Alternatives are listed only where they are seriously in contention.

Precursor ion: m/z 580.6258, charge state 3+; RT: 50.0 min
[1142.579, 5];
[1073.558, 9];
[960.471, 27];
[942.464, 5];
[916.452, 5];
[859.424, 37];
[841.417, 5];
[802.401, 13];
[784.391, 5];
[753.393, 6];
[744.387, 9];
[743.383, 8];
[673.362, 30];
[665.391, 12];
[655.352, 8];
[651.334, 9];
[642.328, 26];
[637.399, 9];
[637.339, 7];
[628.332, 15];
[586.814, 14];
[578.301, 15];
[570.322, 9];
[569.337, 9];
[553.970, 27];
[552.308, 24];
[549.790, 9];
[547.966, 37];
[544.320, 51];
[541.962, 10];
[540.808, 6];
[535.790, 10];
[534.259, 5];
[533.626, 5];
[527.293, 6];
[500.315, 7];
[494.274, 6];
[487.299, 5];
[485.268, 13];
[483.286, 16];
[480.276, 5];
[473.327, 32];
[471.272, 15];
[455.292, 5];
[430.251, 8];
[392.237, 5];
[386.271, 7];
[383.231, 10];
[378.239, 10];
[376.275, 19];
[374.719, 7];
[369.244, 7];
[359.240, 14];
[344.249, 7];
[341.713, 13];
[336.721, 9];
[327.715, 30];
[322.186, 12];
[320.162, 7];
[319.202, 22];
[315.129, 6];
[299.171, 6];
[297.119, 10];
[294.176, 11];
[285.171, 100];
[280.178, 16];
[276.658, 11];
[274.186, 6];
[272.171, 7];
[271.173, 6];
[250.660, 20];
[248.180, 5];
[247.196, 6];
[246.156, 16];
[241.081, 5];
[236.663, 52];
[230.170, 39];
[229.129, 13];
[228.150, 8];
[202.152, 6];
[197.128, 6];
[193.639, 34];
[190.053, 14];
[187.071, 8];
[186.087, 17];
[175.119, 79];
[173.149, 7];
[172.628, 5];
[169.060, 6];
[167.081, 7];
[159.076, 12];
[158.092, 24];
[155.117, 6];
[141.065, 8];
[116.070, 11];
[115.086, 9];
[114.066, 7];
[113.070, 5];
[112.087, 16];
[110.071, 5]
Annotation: 175.119 y1+ | 246.156 y2+ | 359.240 y3+ | 487.299 y4+ | 544.320 y5+ | 673.362 y6+ | 802.401 y7+ | 859.424 y8+ | 960.471 y9+ | 1073.558 y10+ | 386.271 b1+ | 193.639 b1++ | 500.315 b2+ | 250.660 b2++ | 534.259 b7++ | 158.092 y1-NH3+ | 229.129 y2-NH3+ | 527.293 y5-NH3+ | 655.352 y6-H2O+ | 784.391 y7-H2O+ | 841.417 y8-H2O+ | 942.464 y9-H2O+ | 1142.579 y11-H3PO4+ | 483.286 b2-NH3+ | 569.337 b3-H3PO4+ | 285.171 b3-H3PO4++ | 341.713 b4-H3PO4++ | 392.237 b5-H3PO4++ | 485.268 b7-H3PO4++ | 549.790 b8-H3PO4++ | 578.301 b9-H3PO4++ | 642.328 b10-H3PO4++ | 547.966 parent-H3PO4+++ | 141.065 int. TG-H2O | 159.076 int. TG | 169.060 int. GE-H2O | 186.087 int. GQ | 187.071 int. GE | 297.119 int. EGQ-H2O | 299.171 int. GQL | 315.129 int. EGQ | 112.087 immonium R-NH3 | 230.170 tag ion
Matches:
#1 [TMT6plex]-RNS[Phospho]LTGEEGQLAR 99%
Modified residues: a TMT 6/10/11-plex tag on the N-terminus and phosphorylation on S3
Formula: C65[13C]4H120N22[15N]O27P
Theoretical neutral mass: 1738.8566 Da
Precursor mass error: -0.6 ppm
Share of listed intensity explained: 56%
Bonds covered: 12 of 12
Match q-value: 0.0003
Protein: Sphingosine-1-phosphate phosphatase 1 (SGPP1, Q9BX95)
Measured neutral mass: 1738.856 Da

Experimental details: Sample: Homo sapiens. Sample conditions: strain: HuCCT1; material: biliary tract cancer cells; extract: IMAC phosphopeptide enrichment. For digestion, trypsin was used. Instrument for these spectra: Q Exactive.